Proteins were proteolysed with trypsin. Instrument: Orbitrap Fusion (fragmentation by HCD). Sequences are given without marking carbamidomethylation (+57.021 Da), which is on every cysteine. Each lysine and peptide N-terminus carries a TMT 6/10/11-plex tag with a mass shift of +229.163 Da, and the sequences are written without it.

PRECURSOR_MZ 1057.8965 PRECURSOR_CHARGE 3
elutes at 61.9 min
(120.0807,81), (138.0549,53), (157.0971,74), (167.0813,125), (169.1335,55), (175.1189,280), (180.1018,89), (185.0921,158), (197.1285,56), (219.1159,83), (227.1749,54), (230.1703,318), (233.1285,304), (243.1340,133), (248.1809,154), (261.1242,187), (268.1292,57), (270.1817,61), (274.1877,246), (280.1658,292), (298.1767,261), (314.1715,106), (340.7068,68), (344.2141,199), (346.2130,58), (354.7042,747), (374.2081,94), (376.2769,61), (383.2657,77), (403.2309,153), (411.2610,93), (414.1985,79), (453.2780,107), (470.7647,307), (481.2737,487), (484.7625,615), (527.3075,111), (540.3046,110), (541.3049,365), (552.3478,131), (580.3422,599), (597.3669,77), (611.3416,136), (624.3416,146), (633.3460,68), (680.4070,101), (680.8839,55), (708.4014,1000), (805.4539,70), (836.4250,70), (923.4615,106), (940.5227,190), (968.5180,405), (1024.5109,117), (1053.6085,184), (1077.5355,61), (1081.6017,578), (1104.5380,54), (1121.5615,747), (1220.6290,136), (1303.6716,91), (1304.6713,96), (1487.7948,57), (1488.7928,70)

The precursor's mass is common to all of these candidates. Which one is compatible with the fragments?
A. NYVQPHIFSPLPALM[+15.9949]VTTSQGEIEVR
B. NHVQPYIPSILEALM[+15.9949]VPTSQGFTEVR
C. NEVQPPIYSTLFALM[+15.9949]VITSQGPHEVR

B; NHVQPYIPSILEALM[+15.9949]VPTSQGFTEVR. The matched b and y ions number 8 for A, 19 for B and 4 for C.

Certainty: 0.99
Fragment assignments: 120.08 is imm(F), 157.10 is internal-PS-CO, 167.08 is internal-PS-H2O, 169.13 is internal-VP-CO, 175.12 is y1, 185.09 is internal-PS, 197.13 is internal-VP, 227.17 is internal-IL, 230.17 is whole tag, 233.13 is internal-PY-CO, 243.13 is internal-LE, 261.12 is internal-PY, 274.19 is y2, 280.17 is internal-IPS-H2O, 298.18 is internal-IPS, 314.17 is internal-LEA, 344.21 is b1, 354.70 is b4 2+, 374.21 is internal-PYI, 403.23 is y3, 411.26 is internal-IPSI, 414.20 is internal-PTSQ, 453.28 is a2, 481.27 is b2, 484.76 is b6 2+, 540.30 is internal-PSILE, 541.30 is b7 2+, 552.35 is a3, 580.34 is b3, 611.34 is internal-PSILEA, 624.34 is b9-H2O 2+, 633.35 is b9 2+, 680.41 is a4, 680.88 is b10-H2O 2+, 708.40 is b4, 805.45 is b5, 836.43 is y7, 923.46 is y8, 940.52 is a6, 968.52 is b6, 1024.51 is y9, 1053.61 is a7, 1081.60 is b7, 1104.54 is y10-NH3, 1121.56 is y10, 1220.63 is y11, 1303.67 is y12-CH4SO, 1304.67 is y12-CH4SO isotope, 1487.79 is y14-CH4SO, 1488.79 is y14-CH4SO isotope